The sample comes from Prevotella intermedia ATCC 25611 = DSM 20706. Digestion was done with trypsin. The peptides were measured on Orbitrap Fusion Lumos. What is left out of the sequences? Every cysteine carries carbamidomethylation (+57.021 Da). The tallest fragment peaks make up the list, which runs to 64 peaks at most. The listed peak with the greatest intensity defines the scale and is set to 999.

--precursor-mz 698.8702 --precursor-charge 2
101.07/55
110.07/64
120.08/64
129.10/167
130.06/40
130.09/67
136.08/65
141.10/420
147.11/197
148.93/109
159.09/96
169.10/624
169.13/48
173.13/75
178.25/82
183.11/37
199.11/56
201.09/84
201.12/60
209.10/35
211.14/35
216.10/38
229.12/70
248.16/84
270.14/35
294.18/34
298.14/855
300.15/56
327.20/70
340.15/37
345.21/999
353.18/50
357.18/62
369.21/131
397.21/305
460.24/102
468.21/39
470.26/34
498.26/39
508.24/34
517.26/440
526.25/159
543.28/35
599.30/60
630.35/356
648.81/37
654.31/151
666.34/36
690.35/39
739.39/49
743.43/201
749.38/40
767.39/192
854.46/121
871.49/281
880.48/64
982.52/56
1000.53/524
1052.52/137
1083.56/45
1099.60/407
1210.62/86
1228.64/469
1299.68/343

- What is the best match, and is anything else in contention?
  PAEVEQLLGDPTK (prob. 99%)

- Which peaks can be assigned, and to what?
  101.07 immonium Q, 129.10 y1-H2O, 130.09 y1-NH3, 141.10 a2, 147.11 y1, 169.10 b2, 199.11 internal PT, 201.09 internal AE, 201.12 internal EV-CO, 229.12 internal EV, 248.16 y2, 270.14 a3, 298.14 b3, 300.15 internal AEV, 327.20 y3-H2O, 345.21 y3, 357.18 internal VEQ, 369.21 a4, 397.21 b4, 460.24 y4, 470.26 internal VEQL, 498.26 a5, 508.24 b5-H2O, 517.26 y5, 526.25 b5, 630.35 y6, 654.31 b6, 690.35 p-NH3 2+, 739.39 a7, 743.43 y7, 749.38 b7-H2O, 767.39 b7, 854.46 y8-NH3, 871.49 y8, 880.48 b8, 982.52 y9-H2O, 1000.53 y9, 1052.52 b10, 1099.60 y10, 1210.62 y11-H2O, 1228.64 y11, 1299.68 y12

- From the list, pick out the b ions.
  b2, b3, b4, b5, b6, b7, b8 and b10.

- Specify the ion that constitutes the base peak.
  The peak at m/z 345.21 belongs to y3, i.e. the last 3 residues (PTK), charge 1+.

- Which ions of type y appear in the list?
  y1, y2, y3, y4, y5, y6, y7, y8, y9, y10, y11 and y12.

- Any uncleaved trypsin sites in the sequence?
  No.